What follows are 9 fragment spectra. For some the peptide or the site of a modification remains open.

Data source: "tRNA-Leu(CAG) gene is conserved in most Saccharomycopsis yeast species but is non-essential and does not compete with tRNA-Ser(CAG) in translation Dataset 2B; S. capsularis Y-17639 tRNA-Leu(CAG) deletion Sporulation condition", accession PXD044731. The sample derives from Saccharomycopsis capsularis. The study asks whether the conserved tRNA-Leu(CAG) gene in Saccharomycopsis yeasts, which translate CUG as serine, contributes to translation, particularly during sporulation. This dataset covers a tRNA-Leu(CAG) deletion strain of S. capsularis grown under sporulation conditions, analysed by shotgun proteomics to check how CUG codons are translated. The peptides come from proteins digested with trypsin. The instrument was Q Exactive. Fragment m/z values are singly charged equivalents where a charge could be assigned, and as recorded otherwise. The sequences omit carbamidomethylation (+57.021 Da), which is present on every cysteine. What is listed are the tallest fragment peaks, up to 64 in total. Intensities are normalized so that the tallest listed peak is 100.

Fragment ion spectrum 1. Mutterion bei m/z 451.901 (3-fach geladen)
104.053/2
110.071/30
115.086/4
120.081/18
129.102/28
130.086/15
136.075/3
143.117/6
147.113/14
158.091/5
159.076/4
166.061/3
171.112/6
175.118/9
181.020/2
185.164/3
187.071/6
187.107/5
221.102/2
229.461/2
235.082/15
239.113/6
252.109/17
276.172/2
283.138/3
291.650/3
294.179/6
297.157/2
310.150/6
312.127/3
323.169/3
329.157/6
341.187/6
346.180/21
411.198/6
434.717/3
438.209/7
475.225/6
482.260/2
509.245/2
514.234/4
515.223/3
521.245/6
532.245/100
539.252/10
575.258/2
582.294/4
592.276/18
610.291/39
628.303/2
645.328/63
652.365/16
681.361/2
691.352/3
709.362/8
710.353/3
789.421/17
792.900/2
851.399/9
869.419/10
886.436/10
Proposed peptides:
  ATHTQAVLGENGR: 0.99
PTMs: none; Share of listed intensity explained: 63%; Protein match: Small ribosomal subunit protein uS3 (DASC09_042380, A0AAV5QRY9); Precursor neutral mass: 1352.681 Da
Peak identities:
* 175.118 = y1
* 346.180 = y3
* 475.225 = y4
* 532.245 = y5
* 645.328 = y6
* 323.169 = y6++
* 310.150 = b3
* 411.198 = b4
* 539.252 = b5
* 610.291 = b6
* 709.362 = b7
* 158.091 = y1-NH3
* 329.157 = y3-NH3
* 514.234 = y5-H2O
* 515.223 = y5-NH3
* 628.303 = y6-NH3
* 582.294 = y11-H2O++
* 521.245 = b5-H2O
* 592.276 = b6-H2O
* 691.352 = b7-H2O
* 681.361 = a7
* 143.117 = int(AV-CO)
* 159.076 = int(GE-CO)
* 171.112 = int(AV)
* 187.071 = int(GE)
* 221.102 = int(TH-H2O)
* 239.113 = int(TH)
* 438.209 = int(HTQA)
* 110.071 = H immonium

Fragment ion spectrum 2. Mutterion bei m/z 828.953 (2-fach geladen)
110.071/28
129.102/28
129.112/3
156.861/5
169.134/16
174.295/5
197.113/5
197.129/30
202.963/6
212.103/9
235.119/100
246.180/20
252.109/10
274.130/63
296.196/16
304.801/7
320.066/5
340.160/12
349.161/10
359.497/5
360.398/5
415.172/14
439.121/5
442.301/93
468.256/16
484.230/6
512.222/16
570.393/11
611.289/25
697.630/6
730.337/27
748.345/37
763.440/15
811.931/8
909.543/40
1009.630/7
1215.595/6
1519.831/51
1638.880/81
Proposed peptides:
  HPGGHYVPNQKPVVK: 0.95
PTMs: none; Share of listed intensity explained: 79%; Protein match: Serine hydrolase (DASC09_061000, A0AAV5QW65); Precursor neutral mass: 1655.891 Da
Peak identities:
* 246.180 = y2
* 442.301 = y4
* 570.393 = y5
* 909.543 = y8
* 1519.831 = y14
* 235.119 = b2
* 349.161 = b4
* 748.345 = b7
* 1215.595 = b11
* 129.102 = y1-H2O
* 274.130 = b3-H2O
* 730.337 = b7-H2O
* 169.134 = int(VP-CO)
* 197.129 = int(VP)
* 212.103 = int(PN)
* 252.109 = int(GGH)
* 296.196 = int(PVV)
* 340.160 = int(PNQ)
* 415.172 = int(GGHY)
* 468.256 = int(PNQK)
* 512.222 = int(PGGHY)
* 611.289 = int(PGGHYV)
* 110.071 = H immonium

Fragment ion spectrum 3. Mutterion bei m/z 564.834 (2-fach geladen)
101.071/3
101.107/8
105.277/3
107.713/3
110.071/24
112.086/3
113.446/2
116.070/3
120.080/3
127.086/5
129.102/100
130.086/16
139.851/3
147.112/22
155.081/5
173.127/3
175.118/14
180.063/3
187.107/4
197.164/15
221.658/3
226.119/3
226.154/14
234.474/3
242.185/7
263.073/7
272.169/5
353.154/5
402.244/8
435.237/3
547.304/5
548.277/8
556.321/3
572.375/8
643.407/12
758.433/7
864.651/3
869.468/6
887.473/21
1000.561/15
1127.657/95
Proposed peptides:
  KLEDAPKSIK: 0.99
PTMs: none; Share of listed intensity explained: 47%; Precursor neutral mass: 1127.653 Da
Peak identities:
* 147.112 = y1
* 572.375 = y5
* 643.407 = y6
* 758.433 = y7
* 887.473 = y8
* 1000.561 = y9
* 242.185 = b2
* 869.468 = b8
* 435.237 = b8++
* 129.102 = y1-H2O
* 130.086 = y1-NH3
* 101.107 = a1
* 556.321 = parent-NH3++

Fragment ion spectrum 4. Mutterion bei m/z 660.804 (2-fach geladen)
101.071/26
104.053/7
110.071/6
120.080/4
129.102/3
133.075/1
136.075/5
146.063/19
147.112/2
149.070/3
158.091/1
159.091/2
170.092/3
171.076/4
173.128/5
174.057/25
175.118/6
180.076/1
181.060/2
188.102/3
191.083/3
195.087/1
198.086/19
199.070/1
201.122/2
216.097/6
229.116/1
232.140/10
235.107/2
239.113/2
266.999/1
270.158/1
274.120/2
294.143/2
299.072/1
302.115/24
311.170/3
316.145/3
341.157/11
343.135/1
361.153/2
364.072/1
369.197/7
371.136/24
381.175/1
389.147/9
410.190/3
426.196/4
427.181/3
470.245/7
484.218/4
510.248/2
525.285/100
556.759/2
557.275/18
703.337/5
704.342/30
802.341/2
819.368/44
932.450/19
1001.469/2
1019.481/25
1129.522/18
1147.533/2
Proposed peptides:
  (ac)-MQSIDFSTHGR: 0.99
PTMs: acetylation on the N-terminus; Share of listed intensity explained: 70%; Protein match: Abp1 protein (DASC09_014900, A0AAV5QGV5); Precursor neutral mass: 1319.593 Da
Peak identities:
* 175.118 = y1
* 232.140 = y2
* 369.197 = y3
* 470.245 = y4
* 557.275 = y5
* 704.342 = y6
* 819.368 = y7
* 410.190 = y7++
* 932.450 = y8
* 1019.481 = y9
* 510.248 = y9++
* 1147.533 = y10
* 174.057 = b1
* 302.115 = b2
* 389.147 = b3
* 158.091 = y1-NH3
* 802.341 = y7-NH3
* 1001.469 = y9-H2O
* 1129.522 = y10-H2O
* 371.136 = b3-H2O
* 484.218 = b4-H2O
* 146.063 = a1
* 274.120 = a2
* 361.153 = a3
* 173.128 = int(SI-CO)
* 188.102 = int(QS-CO)
* 195.087 = int(HG)
* 198.086 = int(QS-H2O)
* 201.122 = int(SI)
* 216.097 = int(QS)
* 229.116 = int(ID)
* 235.107 = int(FS)
* 239.113 = int(TH)
* 101.071 = Q immonium
* 104.053 = M immonium
* 110.071 = H immonium
* 120.080 = F immonium

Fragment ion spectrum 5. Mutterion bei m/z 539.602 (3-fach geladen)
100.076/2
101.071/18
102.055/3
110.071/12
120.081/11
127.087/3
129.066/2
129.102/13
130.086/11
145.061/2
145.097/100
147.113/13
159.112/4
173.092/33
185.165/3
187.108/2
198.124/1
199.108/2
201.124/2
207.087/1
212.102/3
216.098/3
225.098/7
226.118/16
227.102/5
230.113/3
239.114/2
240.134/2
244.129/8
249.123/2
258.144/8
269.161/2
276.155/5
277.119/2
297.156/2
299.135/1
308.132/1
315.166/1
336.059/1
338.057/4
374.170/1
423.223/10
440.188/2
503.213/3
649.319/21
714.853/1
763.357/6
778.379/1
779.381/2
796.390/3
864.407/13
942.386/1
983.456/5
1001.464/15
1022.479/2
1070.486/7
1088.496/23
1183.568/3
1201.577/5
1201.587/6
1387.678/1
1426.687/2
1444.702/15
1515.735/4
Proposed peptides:
  TALQHNMASILM(ox)DR: 0.40
  ASRGVTGNGQLNGEEK: 0.15
  TALQHNM(ox)ASILMDR: 0.10
Precursor neutral mass: 1615.784 Da
Peak identities, assuming the first:
* 1444.702 = y12
* 1515.735 = y13
* 173.092 = b2
* 276.155 = b5++
* 1426.687 = y12-H2O
* 145.097 = a2
* 101.071 = Q immonium
* 110.071 = H immonium

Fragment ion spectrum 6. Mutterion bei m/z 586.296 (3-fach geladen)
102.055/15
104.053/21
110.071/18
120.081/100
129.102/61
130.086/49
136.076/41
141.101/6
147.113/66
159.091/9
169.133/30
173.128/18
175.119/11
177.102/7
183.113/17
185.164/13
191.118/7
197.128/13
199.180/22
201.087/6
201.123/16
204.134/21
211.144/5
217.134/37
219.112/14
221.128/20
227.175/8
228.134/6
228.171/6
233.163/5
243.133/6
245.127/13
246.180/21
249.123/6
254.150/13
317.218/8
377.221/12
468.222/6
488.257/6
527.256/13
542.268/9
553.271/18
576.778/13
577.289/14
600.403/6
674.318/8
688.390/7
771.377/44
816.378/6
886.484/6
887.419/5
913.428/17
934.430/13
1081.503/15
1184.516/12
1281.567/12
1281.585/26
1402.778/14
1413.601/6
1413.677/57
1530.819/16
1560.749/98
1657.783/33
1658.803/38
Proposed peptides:
  VPFSRPADYFAEMVK: 0.99
PTMs: none; Share of listed intensity explained: 58%; Protein match: Ebp2 protein (DASC09_060990, A0AAV5QVX1); Precursor neutral mass: 1755.866 Da
Peak identities:
* 147.113 = y1
* 246.180 = y2
* 377.221 = y3
* 1413.677 = y12
* 1560.749 = y13
* 1657.783 = y14
* 553.271 = y14+++
* 197.128 = b2
* 129.102 = y1-H2O
* 130.086 = y1-NH3
* 228.171 = y2-H2O
* 488.257 = y4-H2O
* 576.778 = y10-H2O++
* 169.133 = a2
* 191.118 = int(FA-CO)
* 201.087 = int(AE)
* 217.134 = int(PF-CO)
* 219.112 = int(FA)
* 245.127 = int(PF)
* 102.055 = E immonium
* 104.053 = M immonium
* 120.081 = F immonium
* 136.076 = Y immonium

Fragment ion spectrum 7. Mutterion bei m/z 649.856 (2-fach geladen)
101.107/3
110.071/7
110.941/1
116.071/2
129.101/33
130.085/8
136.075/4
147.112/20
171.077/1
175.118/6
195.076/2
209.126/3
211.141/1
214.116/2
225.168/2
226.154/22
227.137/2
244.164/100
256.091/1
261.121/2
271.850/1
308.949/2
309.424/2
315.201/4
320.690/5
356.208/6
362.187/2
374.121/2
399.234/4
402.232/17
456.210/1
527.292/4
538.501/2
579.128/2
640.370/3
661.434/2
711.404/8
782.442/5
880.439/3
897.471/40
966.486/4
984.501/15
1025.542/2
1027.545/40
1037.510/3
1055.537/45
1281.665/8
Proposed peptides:
  RLEQLAADSAPK: 0.99
PTMs: none; Share of listed intensity explained: 85%; Protein match: Tma46 protein (DASC09_026510, A0AAV5QL72); Precursor neutral mass: 1297.697 Da
Peak identities:
* 147.112 = y1
* 244.164 = y2
* 315.201 = y3
* 402.232 = y4
* 399.234 = b3
* 527.292 = b4
* 640.370 = b5
* 711.404 = b6
* 356.208 = b6++
* 782.442 = b7
* 897.471 = b8
* 984.501 = b9
* 1055.537 = b10
* 129.101 = y1-H2O
* 130.085 = y1-NH3
* 226.154 = y2-H2O
* 227.137 = y2-NH3
* 880.439 = b8-NH3
* 966.486 = b9-H2O
* 1027.545 = a10
* 101.107 = K immonium

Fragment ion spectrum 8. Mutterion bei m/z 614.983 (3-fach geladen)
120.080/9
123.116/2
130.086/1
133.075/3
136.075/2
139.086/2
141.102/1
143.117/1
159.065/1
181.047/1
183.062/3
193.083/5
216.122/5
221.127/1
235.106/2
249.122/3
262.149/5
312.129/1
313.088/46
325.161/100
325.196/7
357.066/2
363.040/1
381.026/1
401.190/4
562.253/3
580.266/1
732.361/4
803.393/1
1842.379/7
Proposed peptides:
  IDDHVLLSFAGLNADSR: 0.90
PTMs: none; Share of listed intensity explained: 10%; Protein match: Proteasome core particle subunit alpha 4 (DASC09_019800, A0AAV5QJV1); Precursor neutral mass: 1841.927 Da
Peak identities:
* 262.149 = y2
* 562.253 = y5
* 732.361 = y7
* 803.393 = y8
* 580.266 = b5
* 120.080 = F immonium

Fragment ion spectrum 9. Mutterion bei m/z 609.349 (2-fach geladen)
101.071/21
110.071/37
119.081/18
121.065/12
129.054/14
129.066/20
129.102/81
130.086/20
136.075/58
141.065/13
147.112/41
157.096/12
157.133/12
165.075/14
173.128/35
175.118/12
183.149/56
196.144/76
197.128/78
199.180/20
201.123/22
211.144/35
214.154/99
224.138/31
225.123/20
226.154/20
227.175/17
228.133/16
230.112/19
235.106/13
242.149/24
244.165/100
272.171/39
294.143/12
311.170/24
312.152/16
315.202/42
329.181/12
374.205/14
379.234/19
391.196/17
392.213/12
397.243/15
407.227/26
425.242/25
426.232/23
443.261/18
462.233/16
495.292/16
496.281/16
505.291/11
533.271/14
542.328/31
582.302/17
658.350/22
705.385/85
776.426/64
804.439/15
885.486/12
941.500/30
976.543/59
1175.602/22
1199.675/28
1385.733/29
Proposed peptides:
  QLSLAYVQAPK: 0.99
PTMs: none; Share of listed intensity explained: 58%; Protein match: Endonuclease LCL3 (DASC09_028880, A0AAV5QN32); Precursor neutral mass: 1216.683 Da
Peak identities:
* 147.112 = y1
* 244.165 = y2
* 315.202 = y3
* 443.261 = y4
* 542.328 = y5
* 705.385 = y6
* 776.426 = y7
* 976.543 = y9
* 242.149 = b2
* 329.181 = b3
* 129.102 = y1-H2O
* 130.086 = y1-NH3
* 226.154 = y2-H2O
* 426.232 = y4-NH3
* 224.138 = b2-H2O
* 225.123 = b2-NH3
* 311.170 = b3-H2O
* 312.152 = b3-NH3
* 425.242 = b4-NH3
* 495.292 = b5-H2O
* 658.350 = b6-H2O
* 885.486 = b8-H2O
* 101.071 = a1
* 214.154 = a2
* 173.128 = int(LS-CO)
* 201.123 = int(LS)
* 228.133 = int(VQ)
* 235.106 = int(AY)
* 391.196 = int(YVQ)
* 462.233 = int(AYVQ)
* 136.075 = Y immonium